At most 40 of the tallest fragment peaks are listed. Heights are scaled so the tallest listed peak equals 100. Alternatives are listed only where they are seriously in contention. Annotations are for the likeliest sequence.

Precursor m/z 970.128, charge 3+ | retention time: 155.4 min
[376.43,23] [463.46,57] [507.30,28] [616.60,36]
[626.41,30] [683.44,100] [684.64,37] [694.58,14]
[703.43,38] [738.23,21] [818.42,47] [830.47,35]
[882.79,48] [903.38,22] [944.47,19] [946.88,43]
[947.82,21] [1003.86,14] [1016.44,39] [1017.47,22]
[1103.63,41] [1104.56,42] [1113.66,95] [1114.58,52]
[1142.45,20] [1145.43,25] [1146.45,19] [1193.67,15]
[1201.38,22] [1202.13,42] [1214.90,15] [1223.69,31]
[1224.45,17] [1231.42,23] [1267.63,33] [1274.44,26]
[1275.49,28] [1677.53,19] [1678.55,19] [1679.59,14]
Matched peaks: 376.43 = y1, 463.46 = y2, 507.30 = b4, 616.60 = y9²⁺, 626.41 = y3, 683.44 = y4, 694.58 = y11²⁺, 703.43 = b6, 738.23 = y12²⁺, 830.47 = y5, 882.79 = y14²⁺, 903.38 = b8, 944.47 = y6, 946.88 = y15²⁺, 1003.86 = y16²⁺, 1016.44 = b9, 1017.47 = b9+i, 1103.63 = y18²⁺, 1104.56 = b20-H2O²⁺, 1113.66 = b20²⁺, 1142.45 = b21²⁺, 1145.43 = b10, 1146.45 = b10+i, 1223.69 = b22²⁺, 1231.42 = y9, 1275.49 = y21²⁺
Top hit: AC[Carbamidomethyl]QFPVSLLEEC[Carbamidomethyl]SGVTDANFGYSK[TMT6plex]
Estimated confidence: very high
Mods: carbamidomethylation on C2, carbamidomethylation on C12 and a TMT 6/10/11-plex tag on K24; Monoisotopic mass: 2907.3622 Da; Explained intensity: 71%; From protein: Sodium/potassium-transporting ATPase subunit beta-3 (Atp1b3, P97370); Position in protein: 143-166; Organism: Mus musculus; Order not shown by the fragments: A1-Q3, P5-V6, S7-L8, E11-C12, G14-V15, T16-A18

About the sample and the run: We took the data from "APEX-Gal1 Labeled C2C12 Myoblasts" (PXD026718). Taxonomy: Mus musculus. The sample: strain: C2C12; material: myoblast cells; treatment: APEX-galectin-1 proximity labeling; extract: streptavidin enrichment of biotinylated proteins. The peptides result from digestion with trypsin. MS/MS on Orbitrap Fusion, fragmentation by CID. Fragment masses are of low resolution, good to about 0.5 m/z.